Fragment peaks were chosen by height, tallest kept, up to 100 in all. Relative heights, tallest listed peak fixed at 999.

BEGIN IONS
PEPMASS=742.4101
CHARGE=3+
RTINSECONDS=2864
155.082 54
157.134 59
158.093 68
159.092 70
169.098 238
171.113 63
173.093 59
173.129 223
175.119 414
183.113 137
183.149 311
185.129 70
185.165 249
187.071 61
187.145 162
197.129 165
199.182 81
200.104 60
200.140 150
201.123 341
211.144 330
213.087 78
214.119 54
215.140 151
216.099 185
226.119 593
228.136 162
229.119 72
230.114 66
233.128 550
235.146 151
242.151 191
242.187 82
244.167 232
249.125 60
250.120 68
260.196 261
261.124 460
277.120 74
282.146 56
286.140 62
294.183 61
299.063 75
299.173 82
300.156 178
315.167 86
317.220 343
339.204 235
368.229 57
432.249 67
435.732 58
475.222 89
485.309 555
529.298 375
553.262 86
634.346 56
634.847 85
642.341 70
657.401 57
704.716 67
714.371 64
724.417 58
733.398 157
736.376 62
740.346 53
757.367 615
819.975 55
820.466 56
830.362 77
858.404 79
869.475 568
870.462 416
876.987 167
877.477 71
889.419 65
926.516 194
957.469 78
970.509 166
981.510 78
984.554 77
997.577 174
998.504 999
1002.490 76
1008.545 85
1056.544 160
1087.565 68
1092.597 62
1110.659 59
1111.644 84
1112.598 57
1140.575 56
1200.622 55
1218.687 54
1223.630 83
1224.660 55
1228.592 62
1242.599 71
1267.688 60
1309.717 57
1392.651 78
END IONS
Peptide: IPYVDTQGQLIKPDKPN[+0.9840]GIK (confidence 98%)
Formula: C101H165N25O31
Error: -0.8 ppm
Protein: UDP-N-acetylhexosamine pyrophosphorylase (UAP1, Q16222)
Residues: 358-377
Neutral mass: 2224.208 Da
Residues the ladder does not order: D5-Q9, P13-D14, I19-K20
Peak labels: a2 183.15, b2 211.14, y2-H2O 242.19, y2 260.20, y3 317.22, y4 432.25, y5 529.30, y6 657.40, y19(3+) 704.72, y8 869.48, y16(2+) 876.99, y17(2+) 926.52, y9 997.58, b9 1002.49, y10 1110.66

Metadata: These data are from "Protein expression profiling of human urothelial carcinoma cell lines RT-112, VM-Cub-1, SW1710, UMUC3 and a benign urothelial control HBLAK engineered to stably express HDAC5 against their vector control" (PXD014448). Species of origin: Homo sapiens. Peptides were generated by digestion with trypsin. Setup: Q Exactive, HCD.